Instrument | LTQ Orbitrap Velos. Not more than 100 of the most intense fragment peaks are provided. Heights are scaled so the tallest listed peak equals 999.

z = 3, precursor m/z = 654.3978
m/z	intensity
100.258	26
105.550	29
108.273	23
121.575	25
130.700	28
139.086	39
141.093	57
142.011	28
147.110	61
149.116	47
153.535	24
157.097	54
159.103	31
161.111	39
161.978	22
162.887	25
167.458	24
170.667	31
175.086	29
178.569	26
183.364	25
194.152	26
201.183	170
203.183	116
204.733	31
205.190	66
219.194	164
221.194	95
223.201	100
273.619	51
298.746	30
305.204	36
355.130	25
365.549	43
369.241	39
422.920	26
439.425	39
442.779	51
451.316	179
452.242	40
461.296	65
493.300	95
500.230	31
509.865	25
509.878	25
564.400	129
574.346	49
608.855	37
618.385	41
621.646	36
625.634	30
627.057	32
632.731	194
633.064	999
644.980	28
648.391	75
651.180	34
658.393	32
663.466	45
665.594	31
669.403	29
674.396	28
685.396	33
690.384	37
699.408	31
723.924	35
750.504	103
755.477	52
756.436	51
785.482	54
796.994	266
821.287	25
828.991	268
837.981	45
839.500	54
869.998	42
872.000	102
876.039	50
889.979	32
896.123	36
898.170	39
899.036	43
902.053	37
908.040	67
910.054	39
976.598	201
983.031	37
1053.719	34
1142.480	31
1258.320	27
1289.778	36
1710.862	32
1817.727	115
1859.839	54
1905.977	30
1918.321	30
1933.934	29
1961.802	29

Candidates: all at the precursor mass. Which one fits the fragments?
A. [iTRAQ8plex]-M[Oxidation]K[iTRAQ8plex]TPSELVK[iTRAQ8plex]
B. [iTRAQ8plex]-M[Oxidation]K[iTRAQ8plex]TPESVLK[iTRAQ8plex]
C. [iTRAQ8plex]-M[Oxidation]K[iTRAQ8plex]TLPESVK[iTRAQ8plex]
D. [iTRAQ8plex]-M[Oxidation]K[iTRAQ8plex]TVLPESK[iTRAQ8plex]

Choose B, [iTRAQ8plex]-M[Oxidation]K[iTRAQ8plex]TPESVLK[iTRAQ8plex]. In terms of matched b and y ions, the counts are 7 for A, 10 for B, 6 for C and 6 for D.

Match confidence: firm, 99%
Matched peaks:
* 633.064 = prec-CH4SO+++
* 976.598 = y6
* 451.316 = y1
* 564.400 = y2
* 750.504 = y4
* 493.300 = b3++
* 648.391 = prec-H2O+++
* 755.477 = y8++
* 442.779 = b2++
* 663.466 = y3
* 452.242 = b1
* 690.384 = b7-H2O++
* 699.408 = b7++